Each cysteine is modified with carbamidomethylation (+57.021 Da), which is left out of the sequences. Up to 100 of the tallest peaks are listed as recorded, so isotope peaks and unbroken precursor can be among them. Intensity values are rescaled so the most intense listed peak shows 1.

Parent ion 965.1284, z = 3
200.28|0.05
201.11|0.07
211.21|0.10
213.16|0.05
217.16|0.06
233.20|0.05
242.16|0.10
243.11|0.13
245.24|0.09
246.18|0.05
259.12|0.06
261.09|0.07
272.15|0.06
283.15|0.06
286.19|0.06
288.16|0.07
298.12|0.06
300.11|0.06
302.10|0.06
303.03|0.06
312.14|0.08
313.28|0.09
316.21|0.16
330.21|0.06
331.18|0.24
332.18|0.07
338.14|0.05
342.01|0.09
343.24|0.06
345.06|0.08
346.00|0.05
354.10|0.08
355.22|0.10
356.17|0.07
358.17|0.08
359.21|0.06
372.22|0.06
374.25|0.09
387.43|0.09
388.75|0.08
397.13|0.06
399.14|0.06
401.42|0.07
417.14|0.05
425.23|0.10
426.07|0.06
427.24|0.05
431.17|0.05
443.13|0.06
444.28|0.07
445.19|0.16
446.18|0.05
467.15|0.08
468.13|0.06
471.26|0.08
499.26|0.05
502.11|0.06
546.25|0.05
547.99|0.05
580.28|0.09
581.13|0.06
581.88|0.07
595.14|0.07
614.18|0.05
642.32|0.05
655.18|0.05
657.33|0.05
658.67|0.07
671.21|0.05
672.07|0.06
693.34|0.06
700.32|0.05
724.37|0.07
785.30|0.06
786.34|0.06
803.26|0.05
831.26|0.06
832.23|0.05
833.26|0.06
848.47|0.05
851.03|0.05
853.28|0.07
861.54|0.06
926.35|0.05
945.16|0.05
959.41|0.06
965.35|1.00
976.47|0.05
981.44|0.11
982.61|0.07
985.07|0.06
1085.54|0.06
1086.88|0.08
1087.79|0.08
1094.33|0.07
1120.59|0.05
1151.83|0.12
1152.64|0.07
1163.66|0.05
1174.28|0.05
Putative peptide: ADEEFGAMEVSDILEYLQEEAVLHR, very high, 99%
Modifications: none
Chemical formula: C126H193N31O45S
Calculated monoisotopic mass: 2892.3488 Da
Intensity explained: 17%
Organism: Bacillus subtilis
Precursor neutral mass: 2892.363 Da
Stretches of unproven order: A1-E3, G6-A7, M8-L17, E20-V22, H24-R25
Fragment matches:
a3: 288.16
y2: 312.14
b3: 316.21
y3: 425.23
b4: 445.19
b4+i: 446.18
y6: 724.37
b8-18: 833.26
y7: 853.28
precursor-18(3+): 959.41
y8: 981.44
y8+i: 982.61
b19(2+): 1085.54
y18(2+): 1087.79
y20(2+): 1151.83

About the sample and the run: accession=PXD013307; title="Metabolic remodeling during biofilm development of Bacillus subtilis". Sample organism: Bacillus subtilis subsp. subtilis NCIB 3610 = ATCC 6051 = DSM 10. Recorded for this sample: strain: NCIB 3610; material: pellicle biofilm cells; time: 32 h. Proteins were subjected to digestion with trypsin. Fragmentation by HCD. Fragments were measured at unit resolution, so match them within 0.5 m/z.